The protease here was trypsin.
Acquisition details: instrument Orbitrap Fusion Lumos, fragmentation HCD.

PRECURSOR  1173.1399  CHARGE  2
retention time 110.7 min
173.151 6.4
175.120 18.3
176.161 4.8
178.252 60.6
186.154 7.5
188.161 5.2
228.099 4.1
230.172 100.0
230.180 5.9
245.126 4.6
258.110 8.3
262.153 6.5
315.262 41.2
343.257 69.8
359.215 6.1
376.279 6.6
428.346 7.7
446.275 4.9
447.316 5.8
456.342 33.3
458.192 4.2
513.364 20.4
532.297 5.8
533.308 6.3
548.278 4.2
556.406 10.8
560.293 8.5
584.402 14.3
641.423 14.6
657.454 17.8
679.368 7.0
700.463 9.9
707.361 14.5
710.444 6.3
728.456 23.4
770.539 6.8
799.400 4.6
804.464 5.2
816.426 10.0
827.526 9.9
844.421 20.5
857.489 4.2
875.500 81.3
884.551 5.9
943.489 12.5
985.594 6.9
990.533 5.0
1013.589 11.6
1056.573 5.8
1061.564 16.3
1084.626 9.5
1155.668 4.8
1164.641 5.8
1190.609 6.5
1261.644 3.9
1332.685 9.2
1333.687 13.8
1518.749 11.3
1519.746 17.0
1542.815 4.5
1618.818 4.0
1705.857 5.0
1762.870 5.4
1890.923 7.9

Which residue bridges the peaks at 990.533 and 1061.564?
Gap of 71.031 observed, consistent with residue mass 71.037 for alanine (A).

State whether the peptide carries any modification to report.
Yep: a TMT 6/10/11-plex tag on the N-terminus.

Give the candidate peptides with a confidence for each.
(tmt)-LIGAGSVGEAAEADAALSSALSR (prob. 0.99)

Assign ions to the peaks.
y1 (175.12); tag ion (230.17); y2-17 (245.13); internal GEA (258.11); y2 (262.15); a1 (315.26); b1 (343.26); a2 (428.35); y4 (446.28); b2 (456.34); b3 (513.36); y5 (533.31); a4 (556.41); b4 (584.40); b5 (641.42); a6 (700.46); b6-18 (710.44); b6 (728.46); y8 (804.46); b7 (827.53); y18-17^2 (844.42); y9-18 (857.49); y9 (875.50); b8 (884.55); a9 (985.59); y10 (990.53); b9 (1013.59); y11 (1061.56); b10 (1084.63); b11 (1155.67); y12 (1190.61); y13 (1261.64); y14 (1332.69); y14 iso1 (1333.69); y16 (1518.75); y16 iso1 (1519.75)

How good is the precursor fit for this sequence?
Theory gives m/z 1173.1291; the error is then +9.2 ppm.

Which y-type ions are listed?
y1, y2, y4, y5, y8, y9, y10, y11, y12, y13, y14 and y16.